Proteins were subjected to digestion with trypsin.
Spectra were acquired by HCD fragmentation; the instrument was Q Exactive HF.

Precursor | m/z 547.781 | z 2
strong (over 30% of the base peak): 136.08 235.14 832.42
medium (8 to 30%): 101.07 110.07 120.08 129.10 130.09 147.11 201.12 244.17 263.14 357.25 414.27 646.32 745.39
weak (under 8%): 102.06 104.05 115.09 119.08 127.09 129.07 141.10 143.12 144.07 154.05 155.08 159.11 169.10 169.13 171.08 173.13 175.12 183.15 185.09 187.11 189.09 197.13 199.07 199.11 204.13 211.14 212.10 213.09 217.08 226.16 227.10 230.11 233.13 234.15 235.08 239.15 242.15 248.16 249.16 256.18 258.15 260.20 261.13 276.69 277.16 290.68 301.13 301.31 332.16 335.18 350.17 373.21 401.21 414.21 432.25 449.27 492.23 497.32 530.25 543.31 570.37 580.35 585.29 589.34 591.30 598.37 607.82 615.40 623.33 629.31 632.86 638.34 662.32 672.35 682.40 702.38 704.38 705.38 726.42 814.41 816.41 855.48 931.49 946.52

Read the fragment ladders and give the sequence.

With m/z 547.781 and charge 2+, the precursor has a neutral mass of 1093.547 Da.

In the y series, reading runs from the C-terminus and begins at water plus a proton (19.018):
y1 147.11: +128.09 = K
y2 260.20: +113.09 = L/I
y3 357.25: +97.05 = P
y4 414.27: +57.02 = G
y5 543.31: +129.04 = E
y6 646.32: +103.01 = C
y7 745.39: +99.07 = V
y8 832.42: +87.03 = S
y9 931.49: +99.07 = V
From the final y ion to the full peptide (MH+): 163.06 = Y

The b ladder begins at 1.007 (a proton) and is read from the N-terminus:
b2 263.14: +262.13 = maybe V + Y; order not shown
b3 350.17: +87.03 = S

The spectrum is assigned to YVSVCEGPLK, calculated mass 1093.548 Da. These steps cannot tell L from I.

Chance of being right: 99%
Fragment matches: y1 = 147.11; y2 = 260.20; y3 = 357.25; y4 = 414.27; y5 = 543.31; y6 = 646.32; y7 = 745.39; y8 = 832.42; y9 = 931.49; b2 = 263.14; b3 = 350.17; y1-H2O = 129.10; y1-NH3 = 130.09; y8-H2O = 814.41; b3-H2O = 332.16; a2 = 235.14; internal GP-CO = 127.09; internal GP = 155.08; internal VS-CO = 159.11; internal VS-H2O = 169.10; internal PL-CO = 183.15; internal VS = 187.11; internal PL = 211.14; immonium E = 102.06; immonium Y = 136.08